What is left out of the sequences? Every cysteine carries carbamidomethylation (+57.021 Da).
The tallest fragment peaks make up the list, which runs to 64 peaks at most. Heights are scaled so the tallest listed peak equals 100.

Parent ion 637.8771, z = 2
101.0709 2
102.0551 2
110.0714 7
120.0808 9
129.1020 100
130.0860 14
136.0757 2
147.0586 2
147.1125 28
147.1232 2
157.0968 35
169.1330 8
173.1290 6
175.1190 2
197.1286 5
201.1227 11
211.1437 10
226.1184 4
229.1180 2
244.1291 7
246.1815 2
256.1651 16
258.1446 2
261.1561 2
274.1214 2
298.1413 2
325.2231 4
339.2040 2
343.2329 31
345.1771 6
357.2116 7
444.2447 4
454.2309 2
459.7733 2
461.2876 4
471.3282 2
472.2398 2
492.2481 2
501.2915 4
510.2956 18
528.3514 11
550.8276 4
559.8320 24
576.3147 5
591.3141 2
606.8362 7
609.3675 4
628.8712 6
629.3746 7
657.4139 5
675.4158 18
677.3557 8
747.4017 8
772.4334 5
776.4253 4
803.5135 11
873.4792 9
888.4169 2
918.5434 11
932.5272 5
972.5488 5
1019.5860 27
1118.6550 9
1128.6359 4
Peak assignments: 120.0808 is Imm-F, 129.1020 is a(2), 130.0860 is y(1)-NH3, 147.1125 is y(1), 157.0968 is b(2), 169.1330 is int PV-CO, 173.1290 is int VT-CO, 197.1286 is int PV, 201.1227 is int VT, 244.1291 is int DK, 246.1815 is y(2), 256.1651 is b(3), 325.2231 is y(3)-H2O, 339.2040 is b(4)-H2O, 343.2329 is y(3), 345.1771 is int TDK, 357.2116 is b(4), 444.2447 is a(5), 454.2309 is b(5)-H2O, 459.7733 is y(8)^2, 461.2876 is int KFGK, 471.3282 is y(4), 472.2398 is b(5), 492.2481 is int TDKF, 501.2915 is y(9)-H2O^2, 510.2956 is y(9)^2, 528.3514 is y(5), 550.8276 is y(10)-H2O^2, 559.8320 is y(10)^2, 609.3675 is y(11)^2, 628.8712 is p-H2O^2, 629.3746 is p-H2O^2+i, 675.4158 is y(6), 747.4017 is b(7), 803.5135 is y(7), 918.5434 is y(8), 932.5272 is b(9), 1019.5860 is y(9), 1118.6550 is y(10), 1128.6359 is b(11)
Peptide call: GVVTDKFGKPVK, probability 99%
Mods: none
Intensity explained: 84%
Bonds covered: 11 of 11
Source protein: Carboxypeptidase Z (CPZ, Q66K79)
Position in protein: 508-519
Organism: Homo sapiens
Observed mass: 1273.740 Da
Order taken from the database: none

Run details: Sample: Homo sapiens. Sample conditions: material: ejaculated spermatozoa. The proteins were cleaved with trypsin. Fragmentation | HCD.